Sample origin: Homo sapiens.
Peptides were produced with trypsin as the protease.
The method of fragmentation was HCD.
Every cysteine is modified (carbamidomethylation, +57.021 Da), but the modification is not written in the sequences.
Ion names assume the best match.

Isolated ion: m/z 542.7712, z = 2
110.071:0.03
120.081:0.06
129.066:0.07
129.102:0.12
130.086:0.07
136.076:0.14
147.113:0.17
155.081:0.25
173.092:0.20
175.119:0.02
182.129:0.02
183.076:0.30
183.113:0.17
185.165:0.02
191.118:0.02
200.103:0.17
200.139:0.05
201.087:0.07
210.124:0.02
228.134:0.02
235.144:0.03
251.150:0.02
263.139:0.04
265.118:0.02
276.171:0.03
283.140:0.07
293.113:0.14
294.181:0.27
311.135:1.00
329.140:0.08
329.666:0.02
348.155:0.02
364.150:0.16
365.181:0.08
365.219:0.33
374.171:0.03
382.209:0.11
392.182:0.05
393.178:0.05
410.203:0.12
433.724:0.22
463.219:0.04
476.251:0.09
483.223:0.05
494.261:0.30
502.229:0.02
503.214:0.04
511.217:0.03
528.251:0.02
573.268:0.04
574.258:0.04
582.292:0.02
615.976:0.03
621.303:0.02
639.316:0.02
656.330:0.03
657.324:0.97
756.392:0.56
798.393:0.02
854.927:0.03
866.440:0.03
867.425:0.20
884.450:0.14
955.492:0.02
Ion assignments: imm. F 120.081, y1-H2O 129.102, y1-NH3 130.086, imm. Y 136.076, y1 147.113, a2 173.092, b2-H2O 183.076, internal AQ 200.103, internal QV-CO 200.139, b2 201.087, internal QV 228.134, internal VY-CO 235.144, internal VY 263.139, internal YQ[Deamidated]-CO 265.118, y2-H2O 276.171, internal YQ[Deamidated] 293.113, y2 294.181, b3-H2O 311.135, internal Q[Deamidated]AF 348.155, internal YQ[Deamidated]A 364.150, y3 365.219, internal VYQ[Deamidated] 392.182, b4-H2O 410.203, internal VYQ[Deamidated]A 463.219, y4-H2O 476.251, y4 494.261, internal YQ[Deamidated]AF 511.217, b5-H2O 573.268, y5 657.324, y6 756.392, y7-NH3 867.425, y7 884.450, y8 955.492
Interpretation: EAQVYQ[Deamidated]AFK
Conf.: very high
Lower-ranked matches: nothing close
Chemical formula: C50H73N11O16
Error: +3.8 ppm
Explained intensity: 78%
From protein: Succinate--CoA ligase [GDP-forming] subunit beta, mitochondrial (SUCLG2, Q96I99)
Species: Homo sapiens